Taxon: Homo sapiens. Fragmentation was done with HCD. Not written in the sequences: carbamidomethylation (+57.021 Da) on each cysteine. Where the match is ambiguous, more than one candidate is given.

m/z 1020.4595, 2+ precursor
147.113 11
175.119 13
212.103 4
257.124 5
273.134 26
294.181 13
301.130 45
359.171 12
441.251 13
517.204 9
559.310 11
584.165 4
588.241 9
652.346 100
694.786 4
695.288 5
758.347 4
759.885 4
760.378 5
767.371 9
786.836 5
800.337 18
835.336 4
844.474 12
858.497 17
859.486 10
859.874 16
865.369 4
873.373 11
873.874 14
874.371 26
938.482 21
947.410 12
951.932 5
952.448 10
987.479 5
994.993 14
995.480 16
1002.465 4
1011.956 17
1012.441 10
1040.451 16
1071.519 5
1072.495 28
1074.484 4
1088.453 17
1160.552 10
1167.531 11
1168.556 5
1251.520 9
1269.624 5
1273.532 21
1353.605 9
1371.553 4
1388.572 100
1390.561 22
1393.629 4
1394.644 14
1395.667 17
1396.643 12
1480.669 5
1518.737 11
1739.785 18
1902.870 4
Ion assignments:
* 1388.57 = b12
* 652.35 = y5
* 301.13 = b2
* 273.13 = a2
* 874.37 = b15 2+ M+1
* 1273.53 = b11
* 800.34 = b14 2+
* 1739.79 = y15
* 1011.96 = precursor-NH3 2+
* 873.87 = b15 2+
* 294.18 = y2
* 441.25 = y3
* 359.17 = int PNF
* 947.41 = b16 2+
* 147.11 = y1
* 873.37 = b8
* 1167.53 = y9
* 1012.44 = b9-NH3
* 1353.61 = y11
* 767.37 = y6
* 588.24 = b5
* 517.20 = b4
* 951.93 = y16 2+
* 695.29 = b12 2+ M+1
* 694.79 = b12 2+
* 758.35 = b7
* 212.10 = int PN
* 1902.87 = y16
* 865.37 = y7-NH3
* 1371.55 = b12-NH3
Peptide: HYSEAVADREDDPNFFK, 99%
Calculated monoisotopic mass: 2038.9021 Da
Share of listed intensity explained: 60%
Bonds covered: 12 of 16
Species: Homo sapiens
Residues whose order the peaks leave open: S3-E4, R9-D11, P13-N14